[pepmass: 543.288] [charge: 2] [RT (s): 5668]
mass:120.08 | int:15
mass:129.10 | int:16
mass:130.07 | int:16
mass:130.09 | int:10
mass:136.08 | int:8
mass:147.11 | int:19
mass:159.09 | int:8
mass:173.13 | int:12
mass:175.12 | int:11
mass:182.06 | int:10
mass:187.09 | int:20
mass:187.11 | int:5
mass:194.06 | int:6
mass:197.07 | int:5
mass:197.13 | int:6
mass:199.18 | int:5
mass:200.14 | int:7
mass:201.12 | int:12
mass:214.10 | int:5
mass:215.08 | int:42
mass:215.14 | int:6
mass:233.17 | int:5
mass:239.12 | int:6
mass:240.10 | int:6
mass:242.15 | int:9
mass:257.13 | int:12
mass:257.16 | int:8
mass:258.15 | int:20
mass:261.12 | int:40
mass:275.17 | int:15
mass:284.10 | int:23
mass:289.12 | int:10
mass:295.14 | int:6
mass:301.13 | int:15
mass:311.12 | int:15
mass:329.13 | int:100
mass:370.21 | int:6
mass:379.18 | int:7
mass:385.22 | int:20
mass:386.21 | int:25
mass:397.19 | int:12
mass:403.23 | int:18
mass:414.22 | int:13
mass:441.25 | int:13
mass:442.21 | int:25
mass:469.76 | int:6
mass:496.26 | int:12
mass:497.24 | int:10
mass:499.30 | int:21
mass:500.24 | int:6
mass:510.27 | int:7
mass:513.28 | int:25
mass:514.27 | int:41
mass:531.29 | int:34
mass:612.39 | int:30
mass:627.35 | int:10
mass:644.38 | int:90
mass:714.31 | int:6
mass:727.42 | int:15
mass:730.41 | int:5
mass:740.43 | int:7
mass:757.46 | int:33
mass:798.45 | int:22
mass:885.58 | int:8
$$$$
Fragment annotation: {"y1": 147.11, "y2": 275.17, "y3": 403.23, "y4": 531.29, "y5": 644.38, "y6": 757.46, "b1": 215.08, "b2": 329.13, "b3": 442.21, "y1-H2O": 129.10, "y1-NH3": 130.09, "y2-H2O": 257.16, "y2-NH3": 258.15, "y3-H2O": 385.22, "y3-NH3": 386.21, "y4-H2O": 513.28, "y4-NH3": 514.27, "y5-NH3": 627.35, "y6-NH3": 740.43, "b2-H2O": 311.12, "a1": 187.09, "a2": 301.13, "a3": 414.22, "internal LQ": 242.15, "internal QQ": 257.13, "internal LQQ": 370.21, "Imm-W": 159.09}
Sequence: (fo)-WNLLQQQK
Confidence: 90%
Lower-ranked matches: none in contention
Molecular formula: C49H76N14O14
Calculated monoisotopic mass: 1084.5665 Da
Explained intensity: 62%
Cleavages seen: 7 of 7

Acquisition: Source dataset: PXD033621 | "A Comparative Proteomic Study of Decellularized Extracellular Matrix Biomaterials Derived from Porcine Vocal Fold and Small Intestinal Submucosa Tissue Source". Source species: Sus scrofa. Sample conditions: material: vocal fold; treatment: decellularized. The proteins had been digested by trypsin. Measured on Orbitrap Fusion.